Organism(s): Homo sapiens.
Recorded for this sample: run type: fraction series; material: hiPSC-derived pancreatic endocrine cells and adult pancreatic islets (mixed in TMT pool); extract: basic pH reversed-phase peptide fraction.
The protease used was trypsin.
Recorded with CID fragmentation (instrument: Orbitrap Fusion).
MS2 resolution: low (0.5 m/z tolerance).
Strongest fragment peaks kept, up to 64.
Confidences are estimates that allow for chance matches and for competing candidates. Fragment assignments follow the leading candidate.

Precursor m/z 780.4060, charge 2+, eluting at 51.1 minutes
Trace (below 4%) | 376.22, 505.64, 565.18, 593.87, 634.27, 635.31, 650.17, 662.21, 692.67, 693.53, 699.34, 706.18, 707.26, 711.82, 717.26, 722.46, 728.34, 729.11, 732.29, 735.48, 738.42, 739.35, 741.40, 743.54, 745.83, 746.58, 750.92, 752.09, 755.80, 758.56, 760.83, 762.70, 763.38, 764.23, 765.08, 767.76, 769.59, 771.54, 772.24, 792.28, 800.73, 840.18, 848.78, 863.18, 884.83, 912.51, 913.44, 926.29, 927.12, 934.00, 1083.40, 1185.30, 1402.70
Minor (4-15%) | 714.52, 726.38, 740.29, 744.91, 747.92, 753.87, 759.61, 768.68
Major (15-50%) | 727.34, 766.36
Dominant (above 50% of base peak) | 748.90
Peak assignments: 634.27 [y3], 732.29 [y4-NH3], 748.90 [y4], 771.54 [prec-H2O(2+)]
Suggested sequence: (tmt)-YGM(ox)TLDEEK(tmt) (favoured)